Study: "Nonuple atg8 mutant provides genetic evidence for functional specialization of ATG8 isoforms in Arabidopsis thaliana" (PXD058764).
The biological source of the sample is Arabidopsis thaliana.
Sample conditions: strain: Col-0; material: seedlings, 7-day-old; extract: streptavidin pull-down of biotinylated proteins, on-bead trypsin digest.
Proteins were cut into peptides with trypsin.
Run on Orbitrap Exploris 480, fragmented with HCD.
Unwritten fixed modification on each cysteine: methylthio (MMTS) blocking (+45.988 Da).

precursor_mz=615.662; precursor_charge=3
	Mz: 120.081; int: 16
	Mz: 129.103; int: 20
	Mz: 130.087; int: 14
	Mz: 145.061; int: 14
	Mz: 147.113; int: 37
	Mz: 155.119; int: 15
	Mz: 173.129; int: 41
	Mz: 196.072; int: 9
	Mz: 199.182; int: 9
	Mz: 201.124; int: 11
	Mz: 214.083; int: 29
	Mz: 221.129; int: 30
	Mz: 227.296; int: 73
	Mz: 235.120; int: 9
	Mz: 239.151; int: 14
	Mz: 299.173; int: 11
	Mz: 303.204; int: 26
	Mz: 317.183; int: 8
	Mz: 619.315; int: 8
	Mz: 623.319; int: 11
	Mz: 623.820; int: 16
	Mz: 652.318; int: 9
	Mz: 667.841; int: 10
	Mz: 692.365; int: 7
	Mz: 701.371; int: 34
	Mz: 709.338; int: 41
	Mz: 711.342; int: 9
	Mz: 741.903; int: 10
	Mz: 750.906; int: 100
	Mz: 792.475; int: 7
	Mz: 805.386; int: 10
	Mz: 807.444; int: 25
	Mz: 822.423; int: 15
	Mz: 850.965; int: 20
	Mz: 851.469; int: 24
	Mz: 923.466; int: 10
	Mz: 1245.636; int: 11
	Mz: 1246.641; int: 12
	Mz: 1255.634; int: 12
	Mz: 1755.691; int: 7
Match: GSSIVRPPQTIGCTVGVK [0.99]
Formula: C78H137N23O24S2; Calculated mass: 1843.9648 Da; Bonds covered: 11 of 17; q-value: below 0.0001; Observed mass: 1843.964 Da; Order not shown by the fragments: G1-S2, P7-Q9, C13-V15, G16-V17
Annotation: 129.103 y1-H2O+, 130.087 y1-NH3+, 145.061 b2+, 147.113 y1+, 173.129 internal SI-CO, 201.124 internal SI, 214.083 b3-H2O+, 303.204 y3+, 623.319 y12++, 623.820 y12++ isotope, 652.318 y6+, 692.365 y13-H2O++, 701.371 y13++, 709.338 y7+, 741.903 y14-H2O++, 750.906 y14++, 807.444 y15++, 822.423 y8+, 850.965 y16++, 851.469 y16++ isotope, 923.466 y9+, 1245.636 y12+, 1246.641 y12+ isotope